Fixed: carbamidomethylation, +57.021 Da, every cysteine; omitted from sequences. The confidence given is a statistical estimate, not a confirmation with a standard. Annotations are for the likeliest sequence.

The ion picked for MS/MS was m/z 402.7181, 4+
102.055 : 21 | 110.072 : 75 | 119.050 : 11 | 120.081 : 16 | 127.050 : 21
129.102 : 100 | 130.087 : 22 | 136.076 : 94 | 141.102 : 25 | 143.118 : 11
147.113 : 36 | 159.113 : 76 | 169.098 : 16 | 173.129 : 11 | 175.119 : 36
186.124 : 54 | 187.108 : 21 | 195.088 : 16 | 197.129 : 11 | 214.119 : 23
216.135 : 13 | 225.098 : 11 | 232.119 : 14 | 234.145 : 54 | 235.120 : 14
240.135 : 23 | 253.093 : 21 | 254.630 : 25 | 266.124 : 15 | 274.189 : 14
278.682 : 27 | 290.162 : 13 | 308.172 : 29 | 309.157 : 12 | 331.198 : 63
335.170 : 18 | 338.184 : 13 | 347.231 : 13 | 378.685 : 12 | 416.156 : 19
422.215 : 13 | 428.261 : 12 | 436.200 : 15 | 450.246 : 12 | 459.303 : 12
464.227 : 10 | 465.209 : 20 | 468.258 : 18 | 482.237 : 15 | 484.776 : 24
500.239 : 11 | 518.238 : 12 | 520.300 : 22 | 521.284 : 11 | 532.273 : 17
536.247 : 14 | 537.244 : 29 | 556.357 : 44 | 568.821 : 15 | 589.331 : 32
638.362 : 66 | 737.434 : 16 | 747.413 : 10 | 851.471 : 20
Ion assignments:
* 102.055 = a1+
* 110.072 = H immonium
* 129.102 = y1-H2O+
* 130.087 = y1-NH3+
* 147.113 = y1+
* 216.135 = y2-H2O+
* 234.145 = y2+
* 240.135 = b2-H2O+
* 308.172 = int. GIH
* 331.198 = y3+
* 450.246 = y4-H2O+
* 468.258 = y4+
* 482.237 = b5-H2O+
* 638.362 = y6+
* 737.434 = y7+
* 851.471 = y8+
Peptide candidates:
1. EKANGASVNVGIHPSK (prob. 99%)
Elemental formula: C68H114N22O23 | Calculated monoisotopic mass: 1606.8427 Da | Precursor error: +0.4 ppm | Intensity explained: 37% | Protein match: KOW domain-containing protein (DPMN_166102, A0A9D4EW81) | Measured neutral mass: 1606.843 Da | Order not shown by the fragments: E1-V8, G11-I12

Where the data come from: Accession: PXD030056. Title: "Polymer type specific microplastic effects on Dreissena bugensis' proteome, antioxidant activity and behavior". Sample organism: Dreissena rostriformis bugensis. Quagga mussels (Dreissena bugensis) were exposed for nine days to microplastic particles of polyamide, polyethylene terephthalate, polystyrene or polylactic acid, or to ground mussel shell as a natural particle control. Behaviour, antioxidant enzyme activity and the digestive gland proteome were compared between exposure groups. Conditions of this sample: material: digestive gland. The digest was prepared with trypsin. MS/MS acquired on Q Exactive HF-X.